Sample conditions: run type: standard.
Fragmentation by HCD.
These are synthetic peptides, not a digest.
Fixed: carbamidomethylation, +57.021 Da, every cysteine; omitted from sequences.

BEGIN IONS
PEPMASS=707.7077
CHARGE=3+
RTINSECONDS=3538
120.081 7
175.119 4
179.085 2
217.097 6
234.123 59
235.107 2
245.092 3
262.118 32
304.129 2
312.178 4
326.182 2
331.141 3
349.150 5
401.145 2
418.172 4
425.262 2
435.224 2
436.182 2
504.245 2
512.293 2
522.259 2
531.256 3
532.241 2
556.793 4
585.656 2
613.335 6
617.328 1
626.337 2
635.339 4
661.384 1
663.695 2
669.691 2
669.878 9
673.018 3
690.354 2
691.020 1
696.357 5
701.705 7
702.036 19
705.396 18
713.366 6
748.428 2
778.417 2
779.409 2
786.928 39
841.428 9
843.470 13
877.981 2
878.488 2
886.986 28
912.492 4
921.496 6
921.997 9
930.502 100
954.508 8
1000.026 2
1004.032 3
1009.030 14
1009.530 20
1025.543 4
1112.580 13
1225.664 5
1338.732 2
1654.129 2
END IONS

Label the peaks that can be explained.
imm(F) 120.081; y1 175.119; int. FS-H2O 217.097; a2 234.123; int. FS 235.107; b2-NH3 245.092; b2 262.118; y2 312.178; b3-H2O 331.141; b3 349.150; b4-H2O 418.172; y3 425.262; int. FSSL 435.224; b4 436.182; y4 512.293; b5-H2O 531.256; b5-NH3 532.241; y10(2+) 556.793; y11(2+) 613.335; y5 626.337; y18(3+) 669.691; y12(2+) 669.878; prec-H2O(3+) 701.705; prec-NH3(3+) 702.036; y13(2+) 705.396; y6 713.366; y14-NH3(2+) 778.417; y14(2+) 786.928; y7 841.428; y15(2+) 843.470; y16-H2O(2+) 877.981; y16-H2O(2+) 13C 878.488; y16(2+) 886.986; y17-H2O(2+) 921.496; y17-NH3(2+) 921.997; y17(2+) 930.502; y8 954.508; y18(2+) 1004.032; b9 1009.530; y9 1025.543; y10 1112.580; y11 1225.664

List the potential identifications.
NFSSLYAILSALQSNSIHR
P(correct): 99%